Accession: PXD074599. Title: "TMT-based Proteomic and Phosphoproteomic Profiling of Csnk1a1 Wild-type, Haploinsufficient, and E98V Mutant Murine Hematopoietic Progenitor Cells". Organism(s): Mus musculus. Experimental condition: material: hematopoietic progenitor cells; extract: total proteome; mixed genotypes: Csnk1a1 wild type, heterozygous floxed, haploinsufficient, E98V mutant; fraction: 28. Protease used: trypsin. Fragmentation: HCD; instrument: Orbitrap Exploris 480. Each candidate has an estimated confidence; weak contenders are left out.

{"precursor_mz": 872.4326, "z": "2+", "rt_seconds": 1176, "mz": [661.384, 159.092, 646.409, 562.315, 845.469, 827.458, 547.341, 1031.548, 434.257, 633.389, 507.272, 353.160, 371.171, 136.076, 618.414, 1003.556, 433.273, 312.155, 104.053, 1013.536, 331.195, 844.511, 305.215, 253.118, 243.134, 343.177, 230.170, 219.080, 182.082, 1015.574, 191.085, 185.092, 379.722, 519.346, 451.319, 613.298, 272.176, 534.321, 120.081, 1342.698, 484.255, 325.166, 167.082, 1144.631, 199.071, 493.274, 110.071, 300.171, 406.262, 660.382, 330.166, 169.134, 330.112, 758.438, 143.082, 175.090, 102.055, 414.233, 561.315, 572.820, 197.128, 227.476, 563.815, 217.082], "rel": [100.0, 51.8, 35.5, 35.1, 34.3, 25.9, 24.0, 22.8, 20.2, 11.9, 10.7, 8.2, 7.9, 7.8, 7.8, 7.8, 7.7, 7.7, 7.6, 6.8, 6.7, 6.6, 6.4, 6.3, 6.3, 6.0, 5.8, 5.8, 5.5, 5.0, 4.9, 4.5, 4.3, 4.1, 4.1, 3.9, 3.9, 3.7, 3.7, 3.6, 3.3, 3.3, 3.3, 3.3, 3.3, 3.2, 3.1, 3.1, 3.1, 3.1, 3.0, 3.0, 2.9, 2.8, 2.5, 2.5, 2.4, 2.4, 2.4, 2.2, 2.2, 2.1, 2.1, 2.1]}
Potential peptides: {"(tmtpro)-QEVPSWLESMAY": 0.99}
Modifications: a TMTpro tag on the N-terminus | Chemical formula: C73[13C]7H119N15[15N]2O24S | Monoisotopic mass: 1742.8510 Da | Precursor error: -0.2 ppm | Matched intensity: 71% | Bonds covered: 9 of 11 | Source protein: ATP-dependent RNA helicase DDX3Y (Ddx3y, Q62095) | Position in protein: 564-575 | Termini: one end was not made by the enzyme | Stretches of unproven order: E8-M10
Annotated peaks:
y1+ 182.082
y2+ 253.118
b1+ 433.273
b2+ 562.315
b3+ 661.384
b4+ 758.438
b5+ 845.469
b6+ 1031.548
b7+ 1144.631
b5-H2O+ 827.458
b6-H2O+ 1013.536
b9-H2O+ 1342.698
a2+ 534.321
a3+ 633.389
a6+ 1003.556
PS-H2O internal 167.082
VP-CO internal 169.134
PS internal 185.092
SM-CO internal 191.085
VP internal 197.128
ES-H2O internal 199.071
ES internal 217.082
SM internal 219.080
LE internal 243.134
WL-CO internal 272.176
WL internal 300.171
LES-H2O internal 312.155
LES internal 330.166
PSW-H2O internal 353.160
PSW internal 371.171
PSWL internal 484.255
PSWLE internal 613.298
immonium E 102.055
immonium M 104.053
immonium Y 136.076
immonium W 159.092
whole tag 305.215